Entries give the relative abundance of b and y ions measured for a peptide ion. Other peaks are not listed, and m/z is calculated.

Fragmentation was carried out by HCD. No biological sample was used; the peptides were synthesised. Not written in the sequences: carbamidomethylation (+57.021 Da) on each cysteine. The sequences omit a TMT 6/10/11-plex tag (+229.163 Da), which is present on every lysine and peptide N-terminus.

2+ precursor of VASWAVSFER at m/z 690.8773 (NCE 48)
175.119 100 y1
304.162 10 y2
329.239 58 b1
400.276 39 b2
451.230 7 y3
487.308 54 b3
538.262 9 y4
637.330 4 y5
673.387 29 b4
708.367 5 y6
744.424 32 b5
843.493 5 b6
894.447 2 y7
930.525 2 b7
981.479 3 y8
1052.516 6 y9
1206.636 2 b9

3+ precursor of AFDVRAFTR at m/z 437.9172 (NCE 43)
175.119 76 y1
276.167 15 y2
301.207 71 b1
325.690 8 y5 2+
375.224 63 y6 2+
409.740 10 b5 2+
423.235 22 y3
445.258 1 b6 2+
448.276 43 b2
494.272 79 y4
506.272 1 y8 2+
563.303 100 b3
662.371 6 b4

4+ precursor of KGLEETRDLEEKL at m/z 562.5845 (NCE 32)
294.218 15 b1 2+
379.270 8 b3 2+
424.927 8 b7 3+
443.792 23 b4 2+
463.270 38 b8 3+
489.360 23 y2
508.313 92 b5 2+
543.979 23 b10 3+
558.837 15 b6 2+
566.332 8 y7 2+
586.993 15 b11 3+
616.856 100 y8 2+
618.402 31 y3
681.377 8 y9 2+
747.445 15 y4
830.951 8 y12 2+
860.529 15 y5

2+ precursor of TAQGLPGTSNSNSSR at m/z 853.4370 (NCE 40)
175.119 29 y1
262.151 8 y2
331.218 51 b1
349.183 8 y3
402.255 40 b2
463.226 7 y4
503.731 2 y10 2+
530.314 51 b3
550.258 10 y5
587.335 100 b4
664.301 6 y6
700.419 57 b5
751.333 8 y7
852.381 4 y8
854.493 6 b7
909.402 8 y9
955.541 3 b8
1006.455 65 y10
1042.573 1 b9
1119.539 6 y11
1156.616 1 b10
1176.560 17 y12
1304.619 8 y13
1375.656 11 y14

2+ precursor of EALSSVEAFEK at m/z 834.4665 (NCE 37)
359.213 89 b1
376.276 81 y1
430.250 100 b2
505.318 42 y2
543.334 68 b3
630.366 47 b4
652.387 48 y3
717.398 58 b5
723.424 52 y4
816.466 39 b6
852.466 43 y5
945.509 64 b7
951.535 18 y6
1016.546 43 b8
1038.567 26 y7
1125.599 40 y8
1163.615 17 b9
1238.683 16 y9
1292.657 17 b10
1309.720 22 y10

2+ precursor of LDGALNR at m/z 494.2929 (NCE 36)
175.119 63 y1
289.162 4 y2
343.254 12 b1
458.281 43 b2
515.303 19 b3
530.305 100 y5
586.340 86 b4
645.331 22 y6
699.424 34 b5
813.467 25 b6

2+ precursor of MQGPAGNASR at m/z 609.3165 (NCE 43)
175.119 70 y1
262.151 15 y2
361.211 81 b1
447.231 5 y4
489.269 54 b2
504.252 16 y5
546.291 100 b3
575.290 8 y6
643.344 5 b4
672.342 28 y7
714.381 34 b5
729.364 52 y8
771.402 37 b6
857.422 40 y9
885.445 30 b7
956.482 10 b8

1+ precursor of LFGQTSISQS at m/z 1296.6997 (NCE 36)
234.108 2 y2
321.140 2 y3
343.254 100 b1
490.323 57 b2
547.344 45 b3
675.403 66 b4
776.450 45 b5
863.482 60 b6
976.567 13 b7
1063.599 9 b8
1191.657 3 b9

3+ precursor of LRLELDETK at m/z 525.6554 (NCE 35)
239.165 3 y2 2+
250.181 11 b2 2+
306.723 2 b3 2+
343.254 5 b1
371.245 29 b4 2+
376.276 30 y1
427.787 5 b5 2+
477.323 42 y2
485.300 100 b6 2+
499.355 2 b2
549.821 15 b7 2+
600.345 6 b8 2+
606.366 59 y3
721.393 31 y4
741.482 5 b4
834.477 13 y5
854.566 2 b5
963.520 3 y6
969.593 12 b6
1076.604 4 y7
1098.636 5 b7
1199.683 2 b8

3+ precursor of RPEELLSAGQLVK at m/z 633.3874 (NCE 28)
238.176 3 y2 2+
294.718 4 y3 2+
306.687 8 b3 2+
358.747 4 y4 2+
371.208 11 b4 2+
376.276 74 y1
386.271 4 b1
387.258 2 y5 2+
422.776 1 y6 2+
427.750 10 b5 2+
466.292 2 y7 2+
475.344 99 y2
484.292 33 b6 2+
527.808 36 b7 2+
563.327 46 b8 2+
588.428 56 y3
591.838 37 b9 2+
612.367 1 b3
655.867 100 b10 2+
712.409 61 b11 2+
716.487 9 y4
741.409 1 b4
761.943 17 b12 2+
773.508 19 y5
844.545 5 y6
854.493 2 b5
931.577 7 y7
967.577 5 b6
1044.661 1 y8
1054.609 4 b7
1125.646 4 b8
1157.745 1 y9
1182.668 5 b9
1310.727 3 b10